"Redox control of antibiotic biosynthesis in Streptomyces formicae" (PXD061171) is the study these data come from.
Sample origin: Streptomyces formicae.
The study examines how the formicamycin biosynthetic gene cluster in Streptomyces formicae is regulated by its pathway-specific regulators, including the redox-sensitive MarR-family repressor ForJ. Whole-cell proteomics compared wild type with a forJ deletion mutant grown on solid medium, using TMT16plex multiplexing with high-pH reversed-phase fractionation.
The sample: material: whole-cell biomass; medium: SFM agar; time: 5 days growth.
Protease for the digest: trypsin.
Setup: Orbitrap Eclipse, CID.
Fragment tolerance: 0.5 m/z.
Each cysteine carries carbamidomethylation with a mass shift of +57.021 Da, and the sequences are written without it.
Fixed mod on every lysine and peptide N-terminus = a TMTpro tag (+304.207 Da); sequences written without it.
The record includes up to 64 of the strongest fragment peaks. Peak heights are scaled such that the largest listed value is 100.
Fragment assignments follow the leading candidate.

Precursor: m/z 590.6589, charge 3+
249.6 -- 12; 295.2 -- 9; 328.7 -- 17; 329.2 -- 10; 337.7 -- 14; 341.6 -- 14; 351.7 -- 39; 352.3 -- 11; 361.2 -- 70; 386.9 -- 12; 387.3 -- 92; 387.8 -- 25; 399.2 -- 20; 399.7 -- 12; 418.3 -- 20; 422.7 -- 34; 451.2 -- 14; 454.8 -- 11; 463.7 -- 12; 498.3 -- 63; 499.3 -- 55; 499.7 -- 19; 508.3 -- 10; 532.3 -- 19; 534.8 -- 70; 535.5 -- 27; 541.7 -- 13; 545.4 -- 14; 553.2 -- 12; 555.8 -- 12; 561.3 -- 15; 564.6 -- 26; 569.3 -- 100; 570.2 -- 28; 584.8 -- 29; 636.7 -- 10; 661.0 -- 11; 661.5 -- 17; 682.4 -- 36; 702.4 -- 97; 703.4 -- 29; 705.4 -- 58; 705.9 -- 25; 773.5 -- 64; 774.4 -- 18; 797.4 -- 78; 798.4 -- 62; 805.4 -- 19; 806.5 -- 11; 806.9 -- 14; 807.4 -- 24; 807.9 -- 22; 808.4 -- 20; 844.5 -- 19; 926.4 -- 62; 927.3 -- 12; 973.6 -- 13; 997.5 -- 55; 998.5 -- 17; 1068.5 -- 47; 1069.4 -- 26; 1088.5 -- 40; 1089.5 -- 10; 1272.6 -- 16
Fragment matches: 361.2 -> y2 +WR, 498.3 -> y3 +H, 249.6 -> y3++, 569.3 -> y4 +A, 682.4 -> y5 +I, 341.6 -> y5++, 797.4 -> y6 +D, 399.2 -> y6++, 926.4 -> y7 +E, 463.7 -> y7++, 997.5 -> y8 +A, 499.7 -> y8++, 1068.5 -> y9 +A, 534.8 -> y9++, 418.3 -> b1 +L, 532.3 -> b2 +N, 702.4 -> b4 +GI, 773.5 -> b5 +A, 387.3 -> b5++, 844.5 -> b6 +A, 422.7 -> b6++, 973.6 -> b7 +E, 1088.5 -> b8 +D, 1272.6 -> b10 +IA, 636.7 -> b10++, 705.4 -> b11++ +H, 561.3 -> a3, 584.8 -> precursor-H2O+++, 570.2 -> y4 iso1, 703.4 -> b4 iso1, 774.4 -> b5 iso1, 927.3 -> y7 iso1, 998.5 -> y8 iso1, 1069.4 -> y9 iso1, 1089.5 -> b8 iso1
Candidate sequences:
* LNGIAAEDIAHWR - 99%
Calculated mass: 1768.9545 Da
Precursor error: +0.2 ppm
Bonds covered: 10 of 12
Neutral mass: 1768.955 Da
Residues the ladder does not order: G3-I4, W12-R13